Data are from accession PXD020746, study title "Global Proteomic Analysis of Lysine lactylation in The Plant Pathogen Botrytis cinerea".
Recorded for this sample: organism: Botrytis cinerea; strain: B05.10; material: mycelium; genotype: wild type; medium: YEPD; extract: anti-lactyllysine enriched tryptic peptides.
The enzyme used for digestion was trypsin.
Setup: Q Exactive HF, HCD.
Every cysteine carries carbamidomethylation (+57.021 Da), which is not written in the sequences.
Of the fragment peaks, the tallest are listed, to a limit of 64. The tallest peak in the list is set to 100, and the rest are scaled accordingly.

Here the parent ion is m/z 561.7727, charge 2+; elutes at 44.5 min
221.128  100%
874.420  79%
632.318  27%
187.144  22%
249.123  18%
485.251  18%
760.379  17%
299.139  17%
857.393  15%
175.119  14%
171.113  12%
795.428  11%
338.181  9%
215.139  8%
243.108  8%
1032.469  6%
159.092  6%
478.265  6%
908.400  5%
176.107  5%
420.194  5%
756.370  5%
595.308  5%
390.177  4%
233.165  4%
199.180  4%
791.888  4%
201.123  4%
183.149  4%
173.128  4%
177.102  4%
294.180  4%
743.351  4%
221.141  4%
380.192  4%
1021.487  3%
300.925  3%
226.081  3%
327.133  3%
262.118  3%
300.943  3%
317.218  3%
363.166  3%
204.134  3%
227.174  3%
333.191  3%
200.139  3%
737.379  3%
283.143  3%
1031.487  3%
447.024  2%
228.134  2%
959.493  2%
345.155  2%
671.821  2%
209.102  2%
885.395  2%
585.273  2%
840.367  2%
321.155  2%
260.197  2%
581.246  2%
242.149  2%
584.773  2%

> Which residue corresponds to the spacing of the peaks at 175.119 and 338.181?
Difference 163.062, in line with tyrosine (Y) (residue mass 163.063).

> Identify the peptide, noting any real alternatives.
TFNQFFYR [99%]

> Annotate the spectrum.
175.119 y1, 221.128 a2, 243.108 internal-NQ, 249.123 b2, 262.118 internal-FN, 321.155 y2-NH3, 338.181 y2, 345.155 b3-H2O, 363.166 b3, 390.177 internal-FNQ, 485.251 y3, 632.318 y4, 743.351 y5-NH3, 760.379 y5, 857.393 y6-NH3, 874.420 y6, 1021.487 y7

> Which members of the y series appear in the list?
y1, y2, y3, y4, y5, y6 and y7.